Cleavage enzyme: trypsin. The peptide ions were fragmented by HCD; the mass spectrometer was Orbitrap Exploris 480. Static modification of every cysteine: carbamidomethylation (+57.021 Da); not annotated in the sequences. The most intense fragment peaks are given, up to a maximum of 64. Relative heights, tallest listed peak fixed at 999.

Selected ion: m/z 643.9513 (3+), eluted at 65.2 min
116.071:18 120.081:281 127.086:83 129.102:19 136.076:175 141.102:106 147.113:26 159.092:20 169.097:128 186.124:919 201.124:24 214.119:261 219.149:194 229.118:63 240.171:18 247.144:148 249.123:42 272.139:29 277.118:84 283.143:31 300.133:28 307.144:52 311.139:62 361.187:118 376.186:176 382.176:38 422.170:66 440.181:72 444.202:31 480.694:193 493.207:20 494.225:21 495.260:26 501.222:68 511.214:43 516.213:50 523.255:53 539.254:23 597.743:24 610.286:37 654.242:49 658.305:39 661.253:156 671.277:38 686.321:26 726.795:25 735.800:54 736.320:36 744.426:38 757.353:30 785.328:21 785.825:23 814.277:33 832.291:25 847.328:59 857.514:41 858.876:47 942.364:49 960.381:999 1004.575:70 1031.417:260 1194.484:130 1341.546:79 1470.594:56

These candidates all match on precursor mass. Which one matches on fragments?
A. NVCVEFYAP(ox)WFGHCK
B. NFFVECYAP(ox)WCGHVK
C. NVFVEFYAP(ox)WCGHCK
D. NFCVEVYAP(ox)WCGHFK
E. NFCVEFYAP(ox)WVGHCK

C, namely NVFVEFYAP(ox)WCGHCK. The b and y ion matches total 6 for A, 3 for B, 20 for C, 1 for D and 6 for E.

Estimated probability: 0.85
Marked peaks:
147.113 → y1
307.144 → y2
444.202 → y3
501.222 → y4
661.253 → y5
847.328 → y6
960.381 → y7
480.694 → y7 2+
1031.417 → y8
516.213 → y8 2+
1194.484 → y9
597.743 → y9 2+
1341.546 → y10
671.277 → y10 2+
1470.594 → y11
735.800 → y11 2+
785.328 → y12 2+
858.876 → y13 2+
214.119 → b2
361.187 → b3
129.102 → y1-H2O
726.795 → y11-H2O 2+
186.124 → a2
201.124 → int(VE-CO)
219.149 → int(VF-CO)
229.118 → int(VE)
247.144 → int(VF)
249.123 → int(EF-CO)
272.139 → int(P(ox)W-CO)
277.118 → int(EF)
283.143 → int(FY-CO)
300.133 → int(P(ox)W)
311.139 → int(FY)
376.186 → int(FVE)
382.176 → int(FYA)
422.170 → int(EFY-H2O)
440.181 → int(EFY)
523.255 → int(FVEF)
539.254 → int(VEFY)
654.242 → int(P(ox)WCGH)
814.277 → int(P(ox)WCGHC)
120.081 → F immonium
136.076 → Y immonium
159.092 → W immonium
785.825 → y12 2+ iso1